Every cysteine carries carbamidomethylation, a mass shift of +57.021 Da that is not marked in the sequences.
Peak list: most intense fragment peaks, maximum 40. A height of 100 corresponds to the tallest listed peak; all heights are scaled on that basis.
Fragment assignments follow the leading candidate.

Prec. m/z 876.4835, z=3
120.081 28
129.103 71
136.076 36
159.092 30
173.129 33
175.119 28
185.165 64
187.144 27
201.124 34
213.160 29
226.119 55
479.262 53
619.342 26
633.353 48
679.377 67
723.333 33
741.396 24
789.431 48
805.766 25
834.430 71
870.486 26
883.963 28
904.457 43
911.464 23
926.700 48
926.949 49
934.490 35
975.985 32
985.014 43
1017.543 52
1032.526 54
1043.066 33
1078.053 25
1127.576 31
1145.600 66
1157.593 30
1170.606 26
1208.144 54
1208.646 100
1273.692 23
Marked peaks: no assignments
Candidate: unknown
Neutral mass: 2626.429 Da

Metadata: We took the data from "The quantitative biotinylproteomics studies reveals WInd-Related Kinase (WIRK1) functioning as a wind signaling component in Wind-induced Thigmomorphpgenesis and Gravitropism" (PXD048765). The analysed material came from Arabidopsis thaliana. Conditions of this sample: material: aerial parts; treatment: wind 4 m/s for 5 min; genotype: MKK1-TurboID transgenic. MS used: Orbitrap Fusion Lumos.